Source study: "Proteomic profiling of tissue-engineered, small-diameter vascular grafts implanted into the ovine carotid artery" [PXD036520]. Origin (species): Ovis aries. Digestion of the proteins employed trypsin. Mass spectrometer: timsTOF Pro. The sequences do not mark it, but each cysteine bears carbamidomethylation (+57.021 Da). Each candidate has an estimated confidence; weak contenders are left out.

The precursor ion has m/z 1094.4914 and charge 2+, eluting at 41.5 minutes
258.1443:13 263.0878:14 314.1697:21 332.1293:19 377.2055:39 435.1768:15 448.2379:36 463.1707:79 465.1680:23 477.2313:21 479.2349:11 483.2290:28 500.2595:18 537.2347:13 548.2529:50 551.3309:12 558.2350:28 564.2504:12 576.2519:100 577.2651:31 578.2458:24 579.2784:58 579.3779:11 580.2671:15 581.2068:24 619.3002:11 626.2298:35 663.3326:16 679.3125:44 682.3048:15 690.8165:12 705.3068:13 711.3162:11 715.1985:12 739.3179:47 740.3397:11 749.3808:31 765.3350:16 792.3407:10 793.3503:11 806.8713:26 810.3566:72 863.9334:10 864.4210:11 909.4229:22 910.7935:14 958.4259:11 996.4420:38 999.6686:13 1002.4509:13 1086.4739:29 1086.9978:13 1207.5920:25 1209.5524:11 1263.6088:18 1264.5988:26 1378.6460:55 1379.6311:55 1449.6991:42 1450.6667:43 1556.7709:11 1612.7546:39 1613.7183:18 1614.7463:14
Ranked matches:
1) MMAEIYAN(+0.98)GPISCGIMATEK, more likely than not
Measured neutral mass: 2186.968 Da
What each peak is: 576.25 b5 | 463.17 b4 | 810.36 b7 | 579.28 y5 | 1378.65 y13 | 739.32 b6 | 1449.70 y14 | 377.21 y3 | 1612.75 y15 | 996.44 y9 | 448.24 y4 | 749.38 y7 | 558.24 b5-H2O | 806.87 y15^2 | 909.42 y8 | 314.17 internal-AEI | 332.13 internal-MAE | 1263.61 y12 | 435.18 a4 | 263.09 b2 | 258.14 y2-H2O | 793.35 b7-H2O isotope | 792.34 b7-H2O